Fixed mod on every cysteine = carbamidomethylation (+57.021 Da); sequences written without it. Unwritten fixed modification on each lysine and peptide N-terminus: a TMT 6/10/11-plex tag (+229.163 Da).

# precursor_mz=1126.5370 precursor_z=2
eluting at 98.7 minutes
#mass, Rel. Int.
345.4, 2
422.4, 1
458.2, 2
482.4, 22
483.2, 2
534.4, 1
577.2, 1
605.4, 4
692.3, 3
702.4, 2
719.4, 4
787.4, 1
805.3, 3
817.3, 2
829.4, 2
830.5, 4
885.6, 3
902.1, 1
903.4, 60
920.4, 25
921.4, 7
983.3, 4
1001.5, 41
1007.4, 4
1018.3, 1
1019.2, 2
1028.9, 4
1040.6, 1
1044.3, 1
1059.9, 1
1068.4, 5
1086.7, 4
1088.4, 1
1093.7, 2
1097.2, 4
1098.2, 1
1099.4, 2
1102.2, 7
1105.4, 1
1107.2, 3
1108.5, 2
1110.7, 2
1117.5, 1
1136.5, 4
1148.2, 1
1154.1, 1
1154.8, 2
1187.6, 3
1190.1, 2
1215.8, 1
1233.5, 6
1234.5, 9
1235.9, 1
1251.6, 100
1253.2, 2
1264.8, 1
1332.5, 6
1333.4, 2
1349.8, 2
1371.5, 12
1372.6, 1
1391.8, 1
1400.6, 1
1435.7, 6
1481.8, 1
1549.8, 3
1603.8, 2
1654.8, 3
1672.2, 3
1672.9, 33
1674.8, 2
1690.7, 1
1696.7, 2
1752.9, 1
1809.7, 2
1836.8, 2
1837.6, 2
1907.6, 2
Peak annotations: 482.4 -> y4, 817.3 -> y7 +PAS(ph), 1001.5 -> y9 +PS, 1332.5 -> y12 +SED, 345.4 -> b1 +D, 605.4 -> b3 +LF, 692.3 -> b4 +S, 805.3 -> b5 +L, 920.4 -> b6 +D, 1007.4 -> b7 +S, 1136.5 -> b8 +E, 1251.6 -> b9 +D, 1435.7 -> b11 +PS, 1603.8 -> b13 +PA, 719.4 -> y7-H3PO4, 903.4 -> y9-H3PO4, 983.3 -> y9-H2O, 1234.5 -> y12-H3PO4, 1349.8 -> y13-H3PO4, 1549.8 -> y15-H3PO4, 1696.7 -> y16-H3PO4, 1233.5 -> b9-H2O, 1672.9 -> b14-H3PO4, 1108.5 -> a8, 921.4 -> b6 M+1, 1333.4 -> y12 M+1
Candidate sequences:
- DLFSLDSEDPSPAS(ph)PPLR, probability 0.99
PTMs: phosphorylation on S14
Molecular formula: C93[13C]4H152N22[15N]O36P
Monoisotopic mass: 2251.0612 Da
Precursor mass error: -0.8 ppm
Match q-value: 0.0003
Source protein: PAXIP1-associated glutamate-rich protein 1 (PAGR1, Q9BTK6)
Organism: Homo sapiens
Neutral mass: 2251.059 Da

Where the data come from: Sample source (organism): Homo sapiens. Sample details: strain: HEK293T; material: cells; extract: phosphopeptide enrichment (Fe-NTA); fraction: 5. Peptides were generated by digestion with trypsin. The instrument was Orbitrap Fusion Lumos, and the fragmentation method was CID. Fragment tolerance: 0.5 m/z.